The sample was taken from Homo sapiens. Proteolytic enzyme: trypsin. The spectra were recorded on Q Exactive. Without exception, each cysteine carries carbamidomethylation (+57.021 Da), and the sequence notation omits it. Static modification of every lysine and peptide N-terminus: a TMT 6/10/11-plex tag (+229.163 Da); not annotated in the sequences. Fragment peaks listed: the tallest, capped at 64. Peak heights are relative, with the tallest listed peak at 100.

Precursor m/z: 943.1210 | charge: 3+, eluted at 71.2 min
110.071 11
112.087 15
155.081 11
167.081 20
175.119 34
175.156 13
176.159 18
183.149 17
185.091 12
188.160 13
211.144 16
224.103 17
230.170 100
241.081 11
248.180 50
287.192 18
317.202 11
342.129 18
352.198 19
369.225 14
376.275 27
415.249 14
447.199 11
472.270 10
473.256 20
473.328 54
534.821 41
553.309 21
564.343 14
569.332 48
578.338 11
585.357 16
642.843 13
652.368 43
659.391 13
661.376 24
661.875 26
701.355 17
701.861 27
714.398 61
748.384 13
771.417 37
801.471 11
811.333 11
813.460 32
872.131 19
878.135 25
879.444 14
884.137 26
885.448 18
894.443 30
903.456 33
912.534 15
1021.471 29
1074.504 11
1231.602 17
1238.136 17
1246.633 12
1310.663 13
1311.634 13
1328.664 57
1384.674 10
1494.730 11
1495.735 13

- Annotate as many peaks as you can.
  112.09 imm R-NH3, 175.12 y1, 230.17 intact tag, 287.19 b1, 415.25 b2, 472.27 b3, 534.82 b8++, 569.33 b9-H3PO4++, 585.36 b4, 701.36 b11-H3PO4++, 701.86 b11-H3PO4++ M+1, 714.40 b5, 811.33 y7, 813.46 b6, 912.53 b7, 1021.47 y9, 1231.60 y11, 1311.63 y12-NH3, 1328.66 y12, 1494.73 y14-H3PO4, 1495.74 y14-H3PO4 M+1

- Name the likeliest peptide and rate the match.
  GQGLEVVRS[+79.9663]PS[+79.9663]PPLPLSCSNSTR (near certain, 99%)

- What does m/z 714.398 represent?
  m/z 714.398 is labelled b5, which refers to the first 5 residues (GQGLE), charge 1+.

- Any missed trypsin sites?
  1 found, after R8.

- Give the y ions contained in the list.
  y1, y7, y9, y11 and y12.

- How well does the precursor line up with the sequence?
  The error is +2.6 ppm relative to the theoretical m/z of 943.1186.